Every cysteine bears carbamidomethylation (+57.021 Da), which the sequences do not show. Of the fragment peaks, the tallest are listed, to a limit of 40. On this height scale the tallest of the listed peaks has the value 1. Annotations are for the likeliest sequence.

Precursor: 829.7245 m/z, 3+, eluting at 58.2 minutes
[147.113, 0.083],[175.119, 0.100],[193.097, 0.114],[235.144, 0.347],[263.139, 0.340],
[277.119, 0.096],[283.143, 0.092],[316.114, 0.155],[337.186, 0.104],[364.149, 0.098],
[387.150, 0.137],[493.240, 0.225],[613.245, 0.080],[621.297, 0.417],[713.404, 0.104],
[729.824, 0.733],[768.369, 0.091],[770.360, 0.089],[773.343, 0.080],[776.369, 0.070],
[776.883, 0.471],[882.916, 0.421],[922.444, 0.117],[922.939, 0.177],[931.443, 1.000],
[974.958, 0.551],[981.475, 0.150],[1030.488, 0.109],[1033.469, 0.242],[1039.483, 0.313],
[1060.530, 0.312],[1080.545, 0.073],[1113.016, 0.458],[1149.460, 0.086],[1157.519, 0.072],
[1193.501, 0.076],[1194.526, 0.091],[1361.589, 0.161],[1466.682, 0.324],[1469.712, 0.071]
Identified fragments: 175.119 [y1+ +R] | 713.404 [y6+] | 770.360 [y16++] | 882.916 [y19++ +PGA] | 931.443 [y20++ +P] | 974.958 [y21++ +S] | 1039.483 [y22++ +Q(deam)] | 1113.016 [y23++ +F] | 263.139 [b2+ +VY] | 922.444 [y20-H2O++] | 235.144 [a2+] | 277.119 [internal FQ(deam)] | 364.149 [internal FQ(deam)S] | 922.939 [y20-H2O++ isotope]
Peptide: VYFQ(deam)SPPGAAGEGPGGADDEGPVRR (0.90)
Molecular formula: C107H159N31O38
Precursor error: +2.2 ppm
Matched intensity: 48%
Measured neutral mass: 2486.152 Da

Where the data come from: Organism of origin: Homo sapiens. Experimental condition: strain: NB4; material: cells; medium: RPMI-1640; method: label-free nanoLC-MS/MS, Q Exactive, Top10 HCD. Protease: trypsin. Precursor fragmentation: HCD.